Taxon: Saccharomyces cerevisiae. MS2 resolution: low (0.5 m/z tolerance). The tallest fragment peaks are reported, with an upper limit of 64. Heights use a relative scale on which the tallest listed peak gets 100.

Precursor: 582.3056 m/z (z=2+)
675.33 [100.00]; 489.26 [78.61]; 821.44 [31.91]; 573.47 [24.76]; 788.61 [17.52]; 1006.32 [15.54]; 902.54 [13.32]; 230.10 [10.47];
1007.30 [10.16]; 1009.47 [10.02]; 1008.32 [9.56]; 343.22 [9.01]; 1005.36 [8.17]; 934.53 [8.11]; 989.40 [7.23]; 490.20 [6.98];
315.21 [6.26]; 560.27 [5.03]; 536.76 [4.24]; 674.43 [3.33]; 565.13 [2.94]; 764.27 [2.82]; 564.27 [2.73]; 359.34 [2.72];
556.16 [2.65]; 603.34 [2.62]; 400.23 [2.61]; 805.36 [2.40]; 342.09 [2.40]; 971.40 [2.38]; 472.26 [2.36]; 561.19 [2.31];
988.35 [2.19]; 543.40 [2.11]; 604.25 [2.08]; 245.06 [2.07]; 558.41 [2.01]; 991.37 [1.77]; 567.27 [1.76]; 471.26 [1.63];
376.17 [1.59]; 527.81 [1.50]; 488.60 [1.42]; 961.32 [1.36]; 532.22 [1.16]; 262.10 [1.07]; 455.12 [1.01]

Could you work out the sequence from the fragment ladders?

With a charge of 2+, the precursor at m/z 582.3056 amounts to 1162.597 Da as a neutral molecule.

Starting from water plus a proton (19.018), the y series reads from the C-terminus:
y2 262.10: +243.08 = a gap that may be D + Q, or E + N, or G + W, or R + S (this step gives no order)
y3 376.17: +114.07 = N
y4 489.26: +113.09 = L/I
y6 764.27: +275.01 = a gap that may be C(+57.02) + D, or F + Q, or M(+15.99) + Q (this step gives no order)
y7 821.44: +57.17 = G
Remaining mass between the last y ion and MH+: 342.16 = L/I with the terminal +229.16

Reading the b ions from the N-terminus, with a proton (1.007) as the start:
b1 343.22: +342.21 = L/I with the terminal +229.16
b2 400.23: +57.01 = G
b3 560.27: +160.04 = C(+57.02)
b4 675.33: +115.06 = D
b6 902.54: +227.21 = a gap that may be A + R, or L/I + N, or Q + V (this step gives no order)
b7 989.40: +86.86 = S
What remains between the final b ion and the whole peptide (MH+, less water)? 156.19 = R

The spectrum matches [TMT6plex]-IGC[Carbamidomethyl]DINSR, whose calculated mass is 1162.597 Da. The mass differences alone cannot distinguish L from I.

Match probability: 99%
Labelled peaks: y2 at 262.10, a1 at 315.21, b1 at 343.22, y3 at 376.17, b2 at 400.23, y4-H2O at 471.26, y4-NH3 at 472.26, y4 at 489.26, y4+i at 490.20, b3 at 560.27, b3+i at 561.19, precursor-H2O^2 at 573.47, b4 at 675.33, y6 at 764.27, y7 at 821.44, b6 at 902.54, b7-H2O at 971.40, b7 at 989.40